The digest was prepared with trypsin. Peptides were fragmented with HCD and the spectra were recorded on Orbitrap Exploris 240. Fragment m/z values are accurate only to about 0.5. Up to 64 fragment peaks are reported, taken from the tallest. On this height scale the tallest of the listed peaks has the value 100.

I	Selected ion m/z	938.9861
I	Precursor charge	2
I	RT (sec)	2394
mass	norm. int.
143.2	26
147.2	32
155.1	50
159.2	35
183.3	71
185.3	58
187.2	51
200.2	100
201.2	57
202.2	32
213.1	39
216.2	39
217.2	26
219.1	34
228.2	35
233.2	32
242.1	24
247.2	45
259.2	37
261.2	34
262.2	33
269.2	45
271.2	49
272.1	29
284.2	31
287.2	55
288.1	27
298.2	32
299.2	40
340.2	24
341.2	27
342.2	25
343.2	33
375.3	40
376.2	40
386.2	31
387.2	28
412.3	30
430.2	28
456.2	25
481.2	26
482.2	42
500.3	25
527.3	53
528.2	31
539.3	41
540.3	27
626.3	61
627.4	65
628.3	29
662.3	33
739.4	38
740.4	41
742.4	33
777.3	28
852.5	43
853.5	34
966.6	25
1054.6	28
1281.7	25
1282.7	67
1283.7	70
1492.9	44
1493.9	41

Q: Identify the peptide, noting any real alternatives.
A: AGAVSPISNDILLSGGYDK, probability 99%

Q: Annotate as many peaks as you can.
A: 147.2 = y1 | 200.2 = b3 | 262.2 = y2 | 299.2 = b4 | 386.2 = b5 | 482.2 = y4 | 539.3 = y5 | 626.3 = y6 | 739.4 = y7 | 852.5 = y8 | 1281.7 = y12

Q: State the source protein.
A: U3 small nucleolar RNA-associated protein 15 homolog (412931, A0A7M7R840), residues 169 to 187.

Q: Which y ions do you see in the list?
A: y1, y2, y4, y5, y6, y7, y8 and y12.